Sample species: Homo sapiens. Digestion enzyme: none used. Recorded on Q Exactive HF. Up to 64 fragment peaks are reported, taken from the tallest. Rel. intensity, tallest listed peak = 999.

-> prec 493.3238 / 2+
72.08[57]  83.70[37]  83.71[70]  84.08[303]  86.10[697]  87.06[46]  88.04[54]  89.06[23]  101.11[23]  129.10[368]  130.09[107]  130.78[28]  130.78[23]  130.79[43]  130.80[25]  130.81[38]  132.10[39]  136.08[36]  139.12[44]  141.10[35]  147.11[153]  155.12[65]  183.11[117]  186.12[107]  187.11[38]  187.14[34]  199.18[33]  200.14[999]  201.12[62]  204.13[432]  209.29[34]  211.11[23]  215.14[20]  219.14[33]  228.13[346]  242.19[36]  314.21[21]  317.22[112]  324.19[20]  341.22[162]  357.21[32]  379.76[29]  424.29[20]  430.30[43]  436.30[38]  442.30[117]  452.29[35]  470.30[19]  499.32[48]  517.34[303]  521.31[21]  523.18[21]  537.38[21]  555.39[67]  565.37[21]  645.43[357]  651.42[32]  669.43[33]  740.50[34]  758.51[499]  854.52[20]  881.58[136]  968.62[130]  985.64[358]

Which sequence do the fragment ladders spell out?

Precursor record: m/z 493.3238 | charge 2+ | neutral mass 984.633 Da.

y series | from C-terminus | start H2O + H+ (19.018):
y1 147.11: +128.09 = K
y2 204.13: +57.02 = G
y3 317.22: +113.09 = L/I
y4 430.30: +113.08 = L/I
y5 517.34: +87.04 = S
y6 645.43: +128.09 = K
y7 758.51: +113.08 = L/I
Step from the final y ion to the whole peptide (MH+): 227.13 = a gap that may be A + R, or L/I + N, or Q + V (this step gives no order)

The b ladder begins at 1.007 (a proton) and is read from the N-terminus:
b2 228.13: +227.12 = a gap that may be A + R, or L/I + N, or Q + V (this step gives no order)
b3 341.22: +113.09 = L/I
b ion 669.43: +328.21 = an unassigned stretch
MH+ less water exceeds the last b ion by 298.20, corresponding to an unassigned stretch

Putting the steps together: {227.12}LKSLLGK. This is not a full sequence. Mass does not tell L from I, so L stands for either.

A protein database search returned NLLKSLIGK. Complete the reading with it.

227.12 Da is NL, whose residues add up to 227.127.
Calculated mass 984.633 Da; observed 984.633 Da.

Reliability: confident, 99%
Assignments: 84.08 is K-NH3 immonium | 86.10 is L/I immonium | 87.06 is a1 | 101.11 is K immonium | 129.10 is y1-H2O | 130.09 is y1-NH3 | 147.11 is y1 | 183.11 is internal-SL-H2O | 186.12 is y2-H2O | 187.11 is y2-NH3 | 200.14 is a2 | 201.12 is internal-SL | 204.13 is y2 | 211.11 is b2-NH3 | 228.13 is b2 | 242.19 is internal-LK | 314.21 is internal-SLI | 317.22 is y3 | 324.19 is b3-NH3 | 341.22 is b3 | 379.76 is y7++ | 430.30 is y4 | 436.30 is y8++ | 442.30 is internal-LLKS | 452.29 is b4-NH3 | 499.32 is y5-H2O | 517.34 is y5 | 645.43 is y6 | 651.42 is b6-H2O | 669.43 is b6 | 740.50 is y7-H2O | 758.51 is y7 | 985.64 is precursor